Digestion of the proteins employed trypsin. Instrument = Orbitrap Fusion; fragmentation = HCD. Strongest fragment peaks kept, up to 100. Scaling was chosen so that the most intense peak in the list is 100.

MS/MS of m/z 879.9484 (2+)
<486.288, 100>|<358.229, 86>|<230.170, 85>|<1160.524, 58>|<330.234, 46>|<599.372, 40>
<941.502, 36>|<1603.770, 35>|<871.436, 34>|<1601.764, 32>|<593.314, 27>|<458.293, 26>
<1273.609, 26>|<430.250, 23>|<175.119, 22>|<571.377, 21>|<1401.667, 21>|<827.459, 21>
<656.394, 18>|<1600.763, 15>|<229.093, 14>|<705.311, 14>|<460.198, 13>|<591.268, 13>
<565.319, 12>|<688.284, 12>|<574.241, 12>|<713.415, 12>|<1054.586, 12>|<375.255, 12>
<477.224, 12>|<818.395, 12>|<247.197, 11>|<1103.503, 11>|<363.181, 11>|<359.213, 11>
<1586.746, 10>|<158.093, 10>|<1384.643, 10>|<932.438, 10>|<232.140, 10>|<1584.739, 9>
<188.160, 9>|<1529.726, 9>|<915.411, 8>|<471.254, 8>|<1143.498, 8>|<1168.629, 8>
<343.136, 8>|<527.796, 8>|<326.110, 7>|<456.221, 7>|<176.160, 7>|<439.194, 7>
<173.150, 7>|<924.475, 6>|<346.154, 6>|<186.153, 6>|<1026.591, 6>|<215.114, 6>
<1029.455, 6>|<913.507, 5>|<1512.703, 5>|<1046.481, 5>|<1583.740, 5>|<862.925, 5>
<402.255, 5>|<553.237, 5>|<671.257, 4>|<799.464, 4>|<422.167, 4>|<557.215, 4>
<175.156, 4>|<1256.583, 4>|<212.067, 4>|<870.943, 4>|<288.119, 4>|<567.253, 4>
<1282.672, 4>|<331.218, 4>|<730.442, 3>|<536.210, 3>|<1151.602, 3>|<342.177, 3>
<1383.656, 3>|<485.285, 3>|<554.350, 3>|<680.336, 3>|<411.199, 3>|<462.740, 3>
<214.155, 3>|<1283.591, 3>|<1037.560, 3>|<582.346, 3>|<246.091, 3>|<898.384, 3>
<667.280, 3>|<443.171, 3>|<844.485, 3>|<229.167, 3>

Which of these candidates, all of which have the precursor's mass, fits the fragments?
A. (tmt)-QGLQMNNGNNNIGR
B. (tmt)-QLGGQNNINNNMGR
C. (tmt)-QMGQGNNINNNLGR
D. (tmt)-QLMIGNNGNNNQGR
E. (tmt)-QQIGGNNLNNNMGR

Answer: E
b and y ions with a match: 6 for A, 17 for B, 4 for C, 4 for D and 23 for E.

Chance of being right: 99%
What each peak is: y1 = 175.12, y2 = 232.14, y3 = 363.18, y4 = 477.22, y5 = 591.27, y6 = 705.31, y7 = 818.40, y8 = 932.44, y9 = 1046.48, y10 = 1103.50, y11 = 1160.52, y12 = 1273.61, y13 = 1401.67, b1 = 358.23, b2 = 486.29, b3 = 599.37, b4 = 656.39, b5 = 713.42, b6 = 827.46, b7 = 941.50, b8 = 1054.59, b9 = 1168.63, b10 = 1282.67, y1-NH3 = 158.09, y2-NH3 = 215.11, y3-NH3 = 346.15, y4-NH3 = 460.20, y5-NH3 = 574.24, y6-NH3 = 688.28, y8-NH3 = 915.41, y9-NH3 = 1029.46, y11-NH3 = 1143.50, y12-NH3 = 1256.58, y13-NH3 = 1384.64, b3-NH3 = 582.35, b7-NH3 = 924.48, b8-NH3 = 1037.56, b9-NH3 = 1151.60, a1 = 330.23, a2 = 458.29, a3 = 571.38, a6 = 799.46, a7 = 913.51, a8 = 1026.59, prec-H2O++ = 870.94, prec-NH3++ = 871.44, internal NN = 229.09, internal NM = 246.09, internal NNL = 342.18, internal NNN = 343.14, internal NNLN = 456.22, intact tag = 230.17